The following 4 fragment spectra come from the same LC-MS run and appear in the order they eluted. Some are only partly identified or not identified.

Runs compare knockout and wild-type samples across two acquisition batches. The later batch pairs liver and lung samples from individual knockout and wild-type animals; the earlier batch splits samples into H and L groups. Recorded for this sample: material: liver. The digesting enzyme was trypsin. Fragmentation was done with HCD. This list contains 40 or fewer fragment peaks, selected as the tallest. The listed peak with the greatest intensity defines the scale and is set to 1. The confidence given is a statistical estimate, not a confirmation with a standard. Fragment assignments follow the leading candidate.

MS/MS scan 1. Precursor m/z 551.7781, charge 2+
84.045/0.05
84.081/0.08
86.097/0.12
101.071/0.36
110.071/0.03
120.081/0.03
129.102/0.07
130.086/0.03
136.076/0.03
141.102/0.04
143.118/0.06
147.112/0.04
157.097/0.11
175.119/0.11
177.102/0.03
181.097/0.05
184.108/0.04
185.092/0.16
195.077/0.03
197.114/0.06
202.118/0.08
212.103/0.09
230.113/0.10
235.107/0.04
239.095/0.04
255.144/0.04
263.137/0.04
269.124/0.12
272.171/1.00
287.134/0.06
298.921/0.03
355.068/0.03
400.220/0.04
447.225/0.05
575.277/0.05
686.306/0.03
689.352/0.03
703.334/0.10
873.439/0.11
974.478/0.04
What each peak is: y1 at 175.119, y2 at 272.171, y5 at 575.277, y6 at 703.334, y8 at 873.439, b2 at 230.113, b3 at 287.134, b4 at 400.220, y2-NH3 at 255.144, y6-NH3 at 686.306, b2-H2O at 212.103, b3-H2O at 269.124, a1 at 101.071, a2 at 202.118, imm. Q-NH3 at 84.045, imm. L/I at 86.097
Rank 1: (+57.02)-ATGLQTSDPR (moderate)

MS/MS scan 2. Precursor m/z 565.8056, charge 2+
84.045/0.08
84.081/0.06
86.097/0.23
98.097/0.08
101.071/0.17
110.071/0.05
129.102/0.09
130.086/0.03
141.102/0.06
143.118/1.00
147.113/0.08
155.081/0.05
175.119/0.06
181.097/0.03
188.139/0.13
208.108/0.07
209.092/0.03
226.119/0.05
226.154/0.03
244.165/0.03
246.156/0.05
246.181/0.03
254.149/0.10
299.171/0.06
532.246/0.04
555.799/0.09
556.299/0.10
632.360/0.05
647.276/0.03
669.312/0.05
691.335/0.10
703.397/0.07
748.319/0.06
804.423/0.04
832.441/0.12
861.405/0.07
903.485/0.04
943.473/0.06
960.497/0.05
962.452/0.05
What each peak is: y1 at 147.113, y2 at 246.181, y6 at 632.360, y7 at 703.397, y8 at 832.441, y9 at 960.497, b2 at 299.171, y1-H2O at 129.102, y1-NH3 at 130.086, y9-NH3 at 943.473, a1 at 143.118, imm. E-H2O at 84.045, imm. K-NH3 at 84.081, imm. L/I at 86.097, imm. Q at 101.071
Rank 1: (+57.02)-IQEAGTEVVK (high)

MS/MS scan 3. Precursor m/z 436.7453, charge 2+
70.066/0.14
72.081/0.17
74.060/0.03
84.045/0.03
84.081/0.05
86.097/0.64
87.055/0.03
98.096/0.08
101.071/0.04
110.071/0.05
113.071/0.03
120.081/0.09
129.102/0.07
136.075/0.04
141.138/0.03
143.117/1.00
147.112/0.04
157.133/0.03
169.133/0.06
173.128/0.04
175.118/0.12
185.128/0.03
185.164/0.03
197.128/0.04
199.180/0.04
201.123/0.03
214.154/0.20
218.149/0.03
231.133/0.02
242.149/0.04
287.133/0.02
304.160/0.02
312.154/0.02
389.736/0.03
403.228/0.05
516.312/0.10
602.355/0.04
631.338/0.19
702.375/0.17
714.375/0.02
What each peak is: y1 at 175.118, y2 at 304.160, y3 at 403.228, y4 at 516.312, y5 at 631.338, y6 at 702.375, b2 at 242.149, y2-NH3 at 287.133, a1 at 143.117, a2 at 214.154, imm. V at 72.081, imm. E-H2O at 84.045, imm. L/I at 86.097
Rank 1: (+57.02)-LADLVER (high)

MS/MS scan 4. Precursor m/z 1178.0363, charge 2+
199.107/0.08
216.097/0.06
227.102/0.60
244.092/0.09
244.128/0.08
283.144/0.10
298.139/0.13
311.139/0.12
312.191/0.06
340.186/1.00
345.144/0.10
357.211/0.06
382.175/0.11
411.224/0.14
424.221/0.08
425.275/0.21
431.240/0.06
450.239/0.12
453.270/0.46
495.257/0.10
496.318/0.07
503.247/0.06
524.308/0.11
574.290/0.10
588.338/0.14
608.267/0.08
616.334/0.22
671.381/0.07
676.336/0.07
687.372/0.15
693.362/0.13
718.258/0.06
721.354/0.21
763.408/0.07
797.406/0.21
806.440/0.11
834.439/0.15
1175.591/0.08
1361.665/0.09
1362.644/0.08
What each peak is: y3 at 431.240, y9 at 1175.591, y10 at 1361.665, b2 at 244.092, b3 at 345.144, b6 at 718.258, a2 at 216.097
Rank 1: (+57.02)-GETDEEYLWC(+57.02)IEQTLHFK (very low)